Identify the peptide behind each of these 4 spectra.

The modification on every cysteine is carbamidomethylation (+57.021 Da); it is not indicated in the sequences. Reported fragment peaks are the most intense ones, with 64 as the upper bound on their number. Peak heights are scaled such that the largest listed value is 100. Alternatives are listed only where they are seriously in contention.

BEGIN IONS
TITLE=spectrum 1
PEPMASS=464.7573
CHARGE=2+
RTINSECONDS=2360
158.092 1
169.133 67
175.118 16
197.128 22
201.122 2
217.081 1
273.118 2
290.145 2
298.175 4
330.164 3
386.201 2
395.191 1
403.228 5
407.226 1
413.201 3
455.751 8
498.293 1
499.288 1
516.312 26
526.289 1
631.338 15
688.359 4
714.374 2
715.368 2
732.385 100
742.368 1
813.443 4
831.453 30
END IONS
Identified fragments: y1-NH3 at 158.092; a2 at 169.133; y1 at 175.118; b2 at 197.128; VT internal at 201.122; TD internal at 217.081; y2-NH3 at 273.118; y2 at 290.145; b3 at 298.175; TDL internal at 330.164; y3-NH3 at 386.201; b4-H2O at 395.191; y3 at 403.228; y7-H2O(2+) at 407.226; b4 at 413.201; p-H2O(2+) at 455.751; a5 at 498.293; y4-NH3 at 499.288; y4 at 516.312; b5 at 526.289; y5 at 631.338; y6-H2O at 714.374; y6 at 732.385; y7-H2O at 813.443; y7 at 831.453
Putative peptide: PVTDLLDR - 0.99
Neutral mass: 927.500 Da

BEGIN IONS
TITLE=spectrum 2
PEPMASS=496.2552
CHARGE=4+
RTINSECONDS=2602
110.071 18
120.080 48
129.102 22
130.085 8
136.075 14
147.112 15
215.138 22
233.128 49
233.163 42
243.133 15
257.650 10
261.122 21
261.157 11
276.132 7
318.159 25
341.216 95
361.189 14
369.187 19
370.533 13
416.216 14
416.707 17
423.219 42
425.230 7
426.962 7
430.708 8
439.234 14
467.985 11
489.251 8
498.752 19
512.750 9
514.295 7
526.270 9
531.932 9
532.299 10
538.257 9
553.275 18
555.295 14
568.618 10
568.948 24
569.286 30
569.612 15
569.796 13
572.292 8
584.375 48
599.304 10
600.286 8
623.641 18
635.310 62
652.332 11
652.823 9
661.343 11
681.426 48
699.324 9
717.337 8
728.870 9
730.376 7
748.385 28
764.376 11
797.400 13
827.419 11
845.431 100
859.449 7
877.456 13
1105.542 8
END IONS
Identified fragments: H immonium at 110.071; F immonium at 120.080; y1-H2O at 129.102; y1-NH3 at 130.085; Y immonium at 136.075; y1 at 147.112; LT internal at 215.138; PY-CO internal at 233.128; a2 at 233.163; y4-H2O(2+) at 257.650; PY internal at 261.122; b2 at 261.157; FQ internal at 276.132; y9(3+) at 369.187; y7(2+) at 423.219; b7(2+) at 439.234; y15(4+) at 467.985; HLTH internal at 489.251; y4-H2O at 514.295; b4 at 526.270; y13(3+) at 531.932; y4 at 532.299; y9(2+) at 553.275; b9(2+) at 569.286; y15(3+) at 623.641; b11-H2O(2+) at 652.332; b11-NH3(2+) at 652.823; y5 at 661.343; PSEEQK internal at 699.324; b12-NH3(2+) at 717.337; y12(2+) at 728.870; y6-H2O at 730.376; y6 at 748.385; y13(2+) at 797.400; y7-H2O at 827.419; y7 at 845.431; b7-H2O at 859.449; b7 at 877.456; y9 at 1105.542
Putative peptide: LFQHLTHPYPSEEQKK - 0.99
Neutral mass: 1980.992 Da

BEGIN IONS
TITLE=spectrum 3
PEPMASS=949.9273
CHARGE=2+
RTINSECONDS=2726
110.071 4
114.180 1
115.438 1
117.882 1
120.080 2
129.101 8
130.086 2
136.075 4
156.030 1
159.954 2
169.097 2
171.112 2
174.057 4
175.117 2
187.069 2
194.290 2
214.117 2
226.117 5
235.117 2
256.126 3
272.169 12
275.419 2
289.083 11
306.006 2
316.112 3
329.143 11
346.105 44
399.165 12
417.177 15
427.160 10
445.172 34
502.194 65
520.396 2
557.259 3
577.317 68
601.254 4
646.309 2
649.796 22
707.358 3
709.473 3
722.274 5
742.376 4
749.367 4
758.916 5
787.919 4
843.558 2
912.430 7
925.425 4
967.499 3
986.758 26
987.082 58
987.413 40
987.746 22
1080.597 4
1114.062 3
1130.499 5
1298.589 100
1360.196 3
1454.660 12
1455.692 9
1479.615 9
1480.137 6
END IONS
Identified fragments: H immonium at 110.071; Y immonium at 136.075; PA internal at 169.097; b1 at 174.057; y1 at 175.117; GVG internal at 214.117; PH internal at 235.117; PAS internal at 256.126; y2 at 272.169; b2 at 289.083; DGVG internal at 329.143; b3 at 346.105; a4 at 417.177; b4-H2O at 427.160; b4 at 445.172; b5 at 502.194; y5 at 577.317; b6 at 601.254; y12(2+) at 649.796; y7 at 749.367; y8 at 912.430; b10 at 987.413; y10 at 1130.499; y12 at 1298.589; y14 at 1454.660
Putative peptide: (+42.01)-MDGVGVPASMYGDPHAPR - 0.99
Neutral mass: 1897.840 Da

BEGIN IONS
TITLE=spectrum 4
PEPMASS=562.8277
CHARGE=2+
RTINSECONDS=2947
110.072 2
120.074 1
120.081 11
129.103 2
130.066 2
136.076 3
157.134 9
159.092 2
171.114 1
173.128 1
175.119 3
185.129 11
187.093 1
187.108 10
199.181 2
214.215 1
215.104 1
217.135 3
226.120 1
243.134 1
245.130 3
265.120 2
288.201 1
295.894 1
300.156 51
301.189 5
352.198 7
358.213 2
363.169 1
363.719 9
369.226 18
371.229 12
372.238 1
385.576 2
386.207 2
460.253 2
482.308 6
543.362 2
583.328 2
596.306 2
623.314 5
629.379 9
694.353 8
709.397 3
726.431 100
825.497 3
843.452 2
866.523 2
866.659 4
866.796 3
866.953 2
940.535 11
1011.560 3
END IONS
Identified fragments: F immonium at 120.081; a2 at 157.134; y1 at 175.119; b2 at 185.129; DV-CO internal at 187.108; DV internal at 215.104; PF-CO internal at 217.135; PF internal at 245.130; b3 at 300.156; y3-NH3 at 352.198; PFL internal at 358.213; y6(2+) at 363.719; y3 at 369.226; y4 at 482.308; y5 at 629.379; y6-NH3 at 709.397; y6 at 726.431; y7 at 825.497; y8 at 940.535; y9 at 1011.560
Putative peptide: LADVPFLPPR - 0.99
Neutral mass: 1123.641 Da

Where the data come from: Organism(s): Homo sapiens. Fragmentation by HCD.